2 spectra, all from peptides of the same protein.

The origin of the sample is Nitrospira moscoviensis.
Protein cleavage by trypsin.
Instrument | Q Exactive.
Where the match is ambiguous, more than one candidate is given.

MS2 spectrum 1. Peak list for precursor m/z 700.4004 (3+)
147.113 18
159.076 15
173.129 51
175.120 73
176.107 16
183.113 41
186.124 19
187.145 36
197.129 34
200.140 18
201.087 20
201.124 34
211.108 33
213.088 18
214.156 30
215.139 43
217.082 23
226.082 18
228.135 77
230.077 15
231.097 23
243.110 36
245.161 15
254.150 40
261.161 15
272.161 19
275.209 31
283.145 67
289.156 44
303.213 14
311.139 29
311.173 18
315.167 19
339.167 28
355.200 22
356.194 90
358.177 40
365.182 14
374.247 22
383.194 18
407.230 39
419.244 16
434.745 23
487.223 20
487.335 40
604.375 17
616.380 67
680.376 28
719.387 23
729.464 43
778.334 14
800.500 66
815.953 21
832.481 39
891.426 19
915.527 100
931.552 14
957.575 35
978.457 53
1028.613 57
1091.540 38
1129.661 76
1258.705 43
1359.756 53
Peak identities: 159.076 [internal GT], 175.120 [y(1)], 187.145 [internal TL-CO], 197.129 [internal TL-H2O], 200.140 [a(2)], 211.108 [b(2)-NH3], 213.088 [internal TE-H2O], 215.139 [internal TL], 228.135 [b(2)], 231.097 [internal TE], 243.110 [internal NQ], 254.150 [internal IGT-H2O], 272.161 [internal IGT], 303.213 [y(2)], 339.167 [b(3)-NH3], 356.194 [b(3)], 487.335 [y(4)], 616.380 [y(5)], 680.376 [y(12)++], 729.464 [y(6)], 800.500 [y(7)], 815.953 [y(15)++], 915.527 [y(8)], 1028.613 [y(9)], 1129.661 [y(10)], 1258.705 [y(11)], 1359.756 [y(12)]
Leading candidate: LNQIGTLTETLDAIELAKR
Reliability: secure
Probable co-eluting peptide: FYLSLEDDLMR/2 at m/z 701.34, with 311.139 [b(2)], 419.244 [y(3)], 891.426 [y(7)], 978.457 [y(8)], 1091.540 [y(9)]

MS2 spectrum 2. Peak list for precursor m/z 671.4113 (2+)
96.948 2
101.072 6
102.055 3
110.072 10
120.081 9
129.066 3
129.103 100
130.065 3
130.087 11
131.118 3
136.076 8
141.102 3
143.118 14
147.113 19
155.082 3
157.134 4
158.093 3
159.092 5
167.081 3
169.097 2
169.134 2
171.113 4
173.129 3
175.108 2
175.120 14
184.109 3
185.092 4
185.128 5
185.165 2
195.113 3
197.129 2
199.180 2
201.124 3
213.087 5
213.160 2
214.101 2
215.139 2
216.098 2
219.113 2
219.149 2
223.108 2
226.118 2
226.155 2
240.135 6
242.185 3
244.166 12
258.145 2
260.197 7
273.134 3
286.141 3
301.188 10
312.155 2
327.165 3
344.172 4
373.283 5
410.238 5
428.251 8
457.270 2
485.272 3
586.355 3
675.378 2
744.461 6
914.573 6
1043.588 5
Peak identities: 102.055 [imm(E)], 129.103 [y(1)-H2O], 130.087 [y(1)-NH3], 143.118 [a(2)], 147.113 [y(1)], 171.113 [b(2)], 242.185 [y(2)-H2O], 260.197 [y(2)], 373.283 [y(3)], 410.238 [b(4)-H2O], 428.251 [b(4)], 485.272 [b(5)], 586.355 [y(11)++], 744.461 [y(7)], 914.573 [y(9)]
Leading candidate: GIKEGIGNSILIK
Reliability: secure

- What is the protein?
  Enolase (eno, A0A0K2GFS9).

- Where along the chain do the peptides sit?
  GIKEGIGNSILIK (326-338), LNQIGTLTETLDAIELAKR (339-357).

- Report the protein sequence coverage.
  32 of 428 residues covered (7%).